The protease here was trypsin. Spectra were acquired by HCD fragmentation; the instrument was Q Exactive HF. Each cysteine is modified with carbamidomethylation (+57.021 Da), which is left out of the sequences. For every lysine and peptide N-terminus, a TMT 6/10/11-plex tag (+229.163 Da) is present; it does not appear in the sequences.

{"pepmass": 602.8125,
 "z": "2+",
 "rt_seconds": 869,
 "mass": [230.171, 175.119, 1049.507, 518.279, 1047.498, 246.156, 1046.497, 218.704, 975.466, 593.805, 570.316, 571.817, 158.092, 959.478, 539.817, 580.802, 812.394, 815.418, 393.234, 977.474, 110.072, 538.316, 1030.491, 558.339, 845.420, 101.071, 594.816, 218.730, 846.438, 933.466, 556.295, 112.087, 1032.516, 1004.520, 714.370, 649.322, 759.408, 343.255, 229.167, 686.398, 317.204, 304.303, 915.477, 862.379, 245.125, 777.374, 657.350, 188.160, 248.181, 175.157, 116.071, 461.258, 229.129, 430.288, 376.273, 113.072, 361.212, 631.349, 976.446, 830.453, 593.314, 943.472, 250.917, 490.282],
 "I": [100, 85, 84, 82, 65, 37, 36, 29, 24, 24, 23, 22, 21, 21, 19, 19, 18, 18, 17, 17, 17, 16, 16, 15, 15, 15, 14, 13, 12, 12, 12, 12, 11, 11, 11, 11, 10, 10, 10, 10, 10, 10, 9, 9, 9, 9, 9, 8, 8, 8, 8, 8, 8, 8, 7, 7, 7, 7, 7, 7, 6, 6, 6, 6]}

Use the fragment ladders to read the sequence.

With m/z 602.8125 and charge 2+, the precursor has a neutral mass of 1203.610 Da.

y ions in order from the C-terminus, measured from water plus a proton (19.018):
y1 175.119: +156.101 = R
y 649.322: +474.203 = an open gap
y 812.394: +163.072 = Y
Whole peptide (MH+) minus the last y ion: 392.22 = Y with the terminal +229.16

b ladder, read from the N-terminal end, beginning with a proton (1.007):
b1 393.234: +392.227 = Y with the terminal +229.16
b2 556.295: +163.061 = Y
b3 657.350: +101.055 = T
b4 714.370: +57.020 = G
b5 815.418: +101.048 = T
b6 943.472: +128.054 = Q
b7 1030.491: +87.019 = S
MH+ minus water minus the last b ion: 156.12 = R

The match is the peptide YYTGTQSR. Its calculated mass is 1203.609 Da.

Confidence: 0.99
Fragment annotation:
mz,ion
175.119,y1
649.322,y6
812.394,y7
393.234,b1
556.295,b2
657.350,b3
714.370,b4
815.418,b5
943.472,b6
1030.491,b7
158.092,y1-17
245.125,y2-17
915.477,a6
593.805,precursor-18^2+
101.071,imm Q
112.087,imm R-17
230.171,whole tag